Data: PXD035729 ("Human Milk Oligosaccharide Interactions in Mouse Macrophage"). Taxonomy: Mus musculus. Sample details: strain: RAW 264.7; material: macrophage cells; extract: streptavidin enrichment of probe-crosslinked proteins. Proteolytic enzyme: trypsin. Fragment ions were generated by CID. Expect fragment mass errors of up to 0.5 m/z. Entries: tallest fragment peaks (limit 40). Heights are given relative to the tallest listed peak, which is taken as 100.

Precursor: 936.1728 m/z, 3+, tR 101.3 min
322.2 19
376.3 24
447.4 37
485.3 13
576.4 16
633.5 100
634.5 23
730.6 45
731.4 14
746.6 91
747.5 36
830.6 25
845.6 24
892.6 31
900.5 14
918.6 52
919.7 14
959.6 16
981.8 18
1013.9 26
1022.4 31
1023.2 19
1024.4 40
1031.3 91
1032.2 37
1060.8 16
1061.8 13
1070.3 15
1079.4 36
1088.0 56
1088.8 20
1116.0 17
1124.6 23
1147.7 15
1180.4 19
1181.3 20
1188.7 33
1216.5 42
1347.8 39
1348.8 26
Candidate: NGFIQSLK(tmt)DDPSQSTNVLGEAK(tmt) [confident, 99%]
Formula: C116[13C]8H202N30[15N]2O41 | Monoisotopic mass: 2805.4914 Da | Precursor error: +1.8 ppm | Matched intensity: 67% | Backbone bonds with an ion: 12 of 21 | From protein: Immunoglobulin G-binding protein A (spa, P38507) | Protein positions: 123-144 | Measured neutral mass: 2805.497 Da | Order not shown by the fragments: N1-Q5, S6-L7, K8-D10, P11-Q13
Fragment matches:
322.2 19 ?
376.3 24 y1
447.4 37 y2
485.3 13 ?
576.4 16 y3
633.5 100 y4
634.5 23 y4 iso1
730.6 45 y12 2+
731.4 14 ?
746.6 91 y5
747.5 36 y5 iso1
830.6 25 b13 2+
845.6 24 y6
892.6 31 ?
900.5 14 ?
918.6 52 ?
919.7 14 ?
959.6 16 y7
981.8 18 b16 2+
1013.9 26 ?
1022.4 31 ?
1023.2 19 ?
1024.4 40 y15 2+
1031.3 91 b17 2+
1032.2 37 ?
1060.8 16 y8
1061.8 13 y8 iso1
1070.3 15 ?
1079.4 36 ?
1088.0 56 b18 2+
1088.8 20 ?
1116.0 17 b19 2+ or y17-NH3 2+
1124.6 23 y17 2+
1147.7 15 y9
1180.4 19 ?
1181.3 20 ?
1188.7 33 ?
1216.5 42 b21 2+
1347.8 39 b10
1348.8 26 b10 iso1